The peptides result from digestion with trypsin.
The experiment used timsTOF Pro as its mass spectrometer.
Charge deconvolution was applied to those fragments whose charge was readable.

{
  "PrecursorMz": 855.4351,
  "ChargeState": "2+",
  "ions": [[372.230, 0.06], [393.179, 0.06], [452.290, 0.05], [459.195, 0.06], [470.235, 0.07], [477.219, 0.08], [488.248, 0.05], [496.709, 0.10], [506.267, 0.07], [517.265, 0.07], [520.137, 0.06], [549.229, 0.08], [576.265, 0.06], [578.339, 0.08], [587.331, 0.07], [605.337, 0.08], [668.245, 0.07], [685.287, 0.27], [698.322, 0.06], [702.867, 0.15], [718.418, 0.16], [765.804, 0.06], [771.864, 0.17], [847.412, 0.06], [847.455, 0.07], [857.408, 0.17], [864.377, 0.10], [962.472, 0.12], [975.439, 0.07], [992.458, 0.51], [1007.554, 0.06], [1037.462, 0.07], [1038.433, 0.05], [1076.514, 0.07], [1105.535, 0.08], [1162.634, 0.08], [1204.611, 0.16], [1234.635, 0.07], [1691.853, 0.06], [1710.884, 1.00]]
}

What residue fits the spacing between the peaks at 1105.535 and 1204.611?
With a residue mass of 99.068, valine (V) matches the gap of 99.076.

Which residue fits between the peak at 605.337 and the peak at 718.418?
A gap of 113.081 fits leucine or isoleucine (L/I), residue mass 113.084.

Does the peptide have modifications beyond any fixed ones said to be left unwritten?
No modification to report.

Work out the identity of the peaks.
685.29 (y(5)), 992.46 (y(8)), 1105.54 (y(9)), 1204.61 (y(10)), 702.87 (y(12)++), 393.18 (b(4)), 506.27 (b(5)), 605.34 (b(6)), 718.42 (b(7)), 1162.63 (b(11)), 975.44 (y(8)-NH3), 488.25 (b(5)-H2O), 1007.55 (b(10)-H2O)

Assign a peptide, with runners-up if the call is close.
{"GTFSLVIHAVHEEDR": "99%"}

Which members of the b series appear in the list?
b4, b5, b6, b7 and b11.

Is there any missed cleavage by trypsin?
Count: 0.

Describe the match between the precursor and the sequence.
The m/z calculates to 855.4339, so the error is +1.4 ppm.

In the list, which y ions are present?
y5, y8, y9, y10 and y12.